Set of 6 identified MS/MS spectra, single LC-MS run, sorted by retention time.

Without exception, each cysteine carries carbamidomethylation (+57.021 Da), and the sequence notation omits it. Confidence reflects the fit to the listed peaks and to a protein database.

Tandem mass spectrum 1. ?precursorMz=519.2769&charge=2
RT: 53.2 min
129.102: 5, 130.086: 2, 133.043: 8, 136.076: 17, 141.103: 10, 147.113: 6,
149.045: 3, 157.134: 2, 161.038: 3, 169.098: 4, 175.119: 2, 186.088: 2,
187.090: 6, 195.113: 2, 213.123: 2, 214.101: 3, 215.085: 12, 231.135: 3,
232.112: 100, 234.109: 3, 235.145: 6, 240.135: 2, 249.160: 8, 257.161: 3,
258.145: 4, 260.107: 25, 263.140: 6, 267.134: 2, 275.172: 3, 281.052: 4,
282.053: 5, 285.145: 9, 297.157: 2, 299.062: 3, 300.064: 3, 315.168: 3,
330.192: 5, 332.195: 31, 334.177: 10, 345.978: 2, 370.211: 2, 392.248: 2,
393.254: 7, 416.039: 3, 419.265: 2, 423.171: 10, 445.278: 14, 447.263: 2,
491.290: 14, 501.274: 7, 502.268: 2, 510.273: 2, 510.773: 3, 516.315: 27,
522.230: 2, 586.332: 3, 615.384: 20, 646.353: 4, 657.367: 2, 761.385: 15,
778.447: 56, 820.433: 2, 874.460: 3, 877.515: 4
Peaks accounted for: 129.10: y1-H2O, 130.09: y1-NH3, 133.04: a1, 136.08: Imm-Y, 147.11: y1, 186.09: int. GQ, 232.11: a2, 235.15: int. VY-CO, 257.16: y2-H2O, 258.15: y2-NH3, 260.11: b2, 263.14: int. VY, 275.17: y2, 315.17: y3-NH3, 332.20: y3, 334.18: int. YVA, 370.21: int. AIGQ, 423.17: b3, 445.28: y4, 447.26: int. YVAI, 510.27: parent-H2O(2+), 516.32: y5, 615.38: y6, 778.45: y7, 877.52: y8
Peptide matches:
1. CVYVAIGQK 0.99
Organism: Mycobacterium tuberculosis

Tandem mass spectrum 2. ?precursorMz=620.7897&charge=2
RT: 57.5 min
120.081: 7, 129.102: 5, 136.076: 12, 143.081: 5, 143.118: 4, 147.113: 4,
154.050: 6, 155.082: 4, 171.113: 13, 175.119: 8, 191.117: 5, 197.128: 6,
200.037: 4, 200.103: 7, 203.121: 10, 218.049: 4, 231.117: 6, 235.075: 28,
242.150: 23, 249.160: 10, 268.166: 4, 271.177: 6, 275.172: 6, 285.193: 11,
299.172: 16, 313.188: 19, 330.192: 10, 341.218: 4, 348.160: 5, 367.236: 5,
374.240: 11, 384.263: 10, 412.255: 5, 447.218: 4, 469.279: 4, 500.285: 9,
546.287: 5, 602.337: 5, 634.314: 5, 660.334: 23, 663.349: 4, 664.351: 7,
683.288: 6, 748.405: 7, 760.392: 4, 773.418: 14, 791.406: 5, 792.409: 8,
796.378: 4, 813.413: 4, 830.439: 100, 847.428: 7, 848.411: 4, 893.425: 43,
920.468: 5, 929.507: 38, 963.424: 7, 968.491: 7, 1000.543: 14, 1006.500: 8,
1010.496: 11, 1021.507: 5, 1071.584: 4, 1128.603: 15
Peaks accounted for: 129.10: y1-H2O, 147.11: y1, 235.08: b2, 348.16: b3, 447.22: y8(2+), 683.29: y6, 796.38: y7, 893.43: y8, 963.42: b9, 1006.50: y9
Peptide matches:
1. SM[Oxidation]IPLGSCTMK 0.99
Organism: Mycobacterium tuberculosis
Likely also present: IGAAVGINGDVGAK [z=2] - 171.11: b2, 242.15: b3, 275.17: y3, 313.19: b4, 374.24: y4, 412.26: b5, 469.28: b6, 546.29: y6, 660.33: y7, 773.42: y8, 830.44: y9, 929.51: y10, 1000.54: y11, 1071.58: y12, 1128.60: y13

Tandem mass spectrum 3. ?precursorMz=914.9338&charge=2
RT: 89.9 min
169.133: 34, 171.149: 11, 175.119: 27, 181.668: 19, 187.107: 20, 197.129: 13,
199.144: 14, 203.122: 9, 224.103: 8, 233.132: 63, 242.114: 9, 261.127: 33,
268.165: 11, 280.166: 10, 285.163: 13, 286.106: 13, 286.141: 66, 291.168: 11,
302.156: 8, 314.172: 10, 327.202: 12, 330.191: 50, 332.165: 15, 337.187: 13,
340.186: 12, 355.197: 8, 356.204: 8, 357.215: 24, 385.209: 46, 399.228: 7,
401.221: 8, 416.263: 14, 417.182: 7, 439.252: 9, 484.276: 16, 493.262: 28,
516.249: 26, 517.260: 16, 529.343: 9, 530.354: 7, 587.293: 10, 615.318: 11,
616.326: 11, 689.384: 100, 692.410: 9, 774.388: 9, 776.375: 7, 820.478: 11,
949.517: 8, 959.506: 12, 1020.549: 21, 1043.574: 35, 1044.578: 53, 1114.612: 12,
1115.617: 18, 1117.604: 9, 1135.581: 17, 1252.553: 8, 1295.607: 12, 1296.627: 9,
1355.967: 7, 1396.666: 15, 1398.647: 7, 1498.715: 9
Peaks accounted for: 175.12: y1, 197.13: b2-CH4SO, 233.13: a2, 261.13: b2, 268.17: b3-CH4SO, 332.17: b3, 399.23: y4-NH3, 416.26: y4, 516.25: b5-H2O, 529.34: y5, 692.41: y6, 776.38: y14-NH3(2+), 820.48: y7, 949.52: y8, 1020.55: y9, 1135.58: y10, 1295.61: y11, 1396.67: y12
Peptide matches:
1. M[Oxidation]IATTCDAEQYLAAVR 0.99
Organism: Mycobacterium tuberculosis
Likely also present: VADVVMVAPGSIPVTTSGK [z=2] - 286.14: b3, 291.17: y3, 385.21: b4, 484.28: b5, 493.26: y5, 615.32: b6, 689.38: y7, 1043.57: y11, 1114.61: y12

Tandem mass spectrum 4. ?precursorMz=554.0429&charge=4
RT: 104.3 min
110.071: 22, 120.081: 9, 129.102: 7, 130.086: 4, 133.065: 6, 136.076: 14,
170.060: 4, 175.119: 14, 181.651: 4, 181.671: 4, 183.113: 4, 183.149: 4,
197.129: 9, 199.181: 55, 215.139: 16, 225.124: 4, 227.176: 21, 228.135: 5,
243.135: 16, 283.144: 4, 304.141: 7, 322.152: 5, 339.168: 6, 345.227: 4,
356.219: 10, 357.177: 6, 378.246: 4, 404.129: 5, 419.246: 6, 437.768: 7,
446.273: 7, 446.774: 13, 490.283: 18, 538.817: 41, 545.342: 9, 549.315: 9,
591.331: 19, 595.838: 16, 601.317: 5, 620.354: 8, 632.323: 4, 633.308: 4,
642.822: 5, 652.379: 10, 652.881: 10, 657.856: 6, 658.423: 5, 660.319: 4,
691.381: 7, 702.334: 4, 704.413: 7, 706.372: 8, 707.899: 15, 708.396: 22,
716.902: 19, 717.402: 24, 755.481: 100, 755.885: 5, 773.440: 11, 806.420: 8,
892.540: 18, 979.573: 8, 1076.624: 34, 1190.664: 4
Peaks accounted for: 110.07: Imm-H, 175.12: y1, 419.25: y3, 490.28: y4, 591.33: y5, 642.82: b13(2+), 704.41: y6
Peptide matches:
1. NCGIHPVVVHGGGPQITAMLR 0.90
Organism: Mycobacterium tuberculosis
Likely also present: ILELNPSHPLVTGLR [z=3] - 227.18: b2, 345.23: y3, 356.22: b3, 446.27: y4, 545.34: y5, 755.48: y7, 892.54: y8, 979.57: y9, 1076.62: y10, 1190.66: y11

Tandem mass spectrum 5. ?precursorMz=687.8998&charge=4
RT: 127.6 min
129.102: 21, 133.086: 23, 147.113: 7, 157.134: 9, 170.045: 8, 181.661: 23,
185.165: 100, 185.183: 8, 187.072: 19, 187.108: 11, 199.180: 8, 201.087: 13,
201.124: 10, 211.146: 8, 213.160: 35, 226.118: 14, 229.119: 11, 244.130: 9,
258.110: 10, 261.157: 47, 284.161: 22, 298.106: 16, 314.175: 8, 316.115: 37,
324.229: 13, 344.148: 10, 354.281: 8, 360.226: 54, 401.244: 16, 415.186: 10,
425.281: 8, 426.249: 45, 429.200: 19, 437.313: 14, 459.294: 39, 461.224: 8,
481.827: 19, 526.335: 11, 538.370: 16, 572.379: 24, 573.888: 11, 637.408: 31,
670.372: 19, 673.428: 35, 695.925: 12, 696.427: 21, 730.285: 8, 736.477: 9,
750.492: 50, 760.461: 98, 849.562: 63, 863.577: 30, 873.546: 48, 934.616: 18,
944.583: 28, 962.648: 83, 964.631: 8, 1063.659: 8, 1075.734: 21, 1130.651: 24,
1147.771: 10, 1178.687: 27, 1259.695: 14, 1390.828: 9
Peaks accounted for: 129.10: y1-H2O, 147.11: y1, 185.17: a2, 187.07: int. EG, 201.09: int. AE, 201.12: int. LS, 211.15: int. PL, 213.16: b2, 229.12: int. VE, 244.13: y2-NH3, 258.11: int. GEA, 261.16: y2, 298.11: int. AED-H2O, 314.18: int. IAE, 316.12: int. AED, 324.23: int. PLL, 344.15: int. EDV, 360.23: y3, 401.24: int. STLV, 415.19: int. AEDV, 425.28: b9(2+), 429.20: int. IAED, 437.31: int. PLLI, 459.29: y4, 481.83: b10(2+), 526.34: b6, 538.37: b11(2+), 572.38: y5, 573.89: b12(2+), 673.43: y6, 695.93: b14(2+), 736.48: b8, 760.46: y7, 849.56: b9, 873.55: y8, 944.58: y9, 962.65: b10, 1075.73: b11, 1130.65: y11, 1259.70: y12, 1390.83: b14
Peptide matches:
1. VIGAGKPLLIIAEDVEGEALSTLVVNK 0.99
Organism: Mycobacterium tuberculosis

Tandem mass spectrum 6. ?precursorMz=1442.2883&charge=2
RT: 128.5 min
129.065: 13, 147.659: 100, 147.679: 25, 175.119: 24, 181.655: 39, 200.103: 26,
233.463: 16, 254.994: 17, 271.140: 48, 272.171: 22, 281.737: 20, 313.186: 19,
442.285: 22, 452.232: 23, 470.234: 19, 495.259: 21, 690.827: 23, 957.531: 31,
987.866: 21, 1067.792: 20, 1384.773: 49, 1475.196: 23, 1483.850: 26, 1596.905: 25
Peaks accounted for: 175.12: y1, 200.10: b2, 271.14: b3, 272.17: y2, 313.19: int. AQI, 442.29: y4, 452.23: b5-H2O, 470.23: b5, 957.53: y9, 1384.77: y14, 1483.85: y15, 1596.91: y16
Peptide matches:
1. AQAAQIAQYADGVIVGSALVTALTEGLPR 0.90
Organism: Mycobacterium tuberculosis

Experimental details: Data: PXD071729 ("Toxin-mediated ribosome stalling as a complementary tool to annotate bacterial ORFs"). Taxon: Mycobacterium tuberculosis H37Rv. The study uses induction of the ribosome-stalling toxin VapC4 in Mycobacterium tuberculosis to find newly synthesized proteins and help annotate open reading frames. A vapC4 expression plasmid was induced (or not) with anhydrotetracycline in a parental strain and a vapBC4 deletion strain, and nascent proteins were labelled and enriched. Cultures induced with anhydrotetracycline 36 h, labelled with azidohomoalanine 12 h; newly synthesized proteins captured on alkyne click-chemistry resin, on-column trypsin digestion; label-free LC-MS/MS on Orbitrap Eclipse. The protein sample was treated with trypsin for digestion. Acquisition instrument: Orbitrap Eclipse.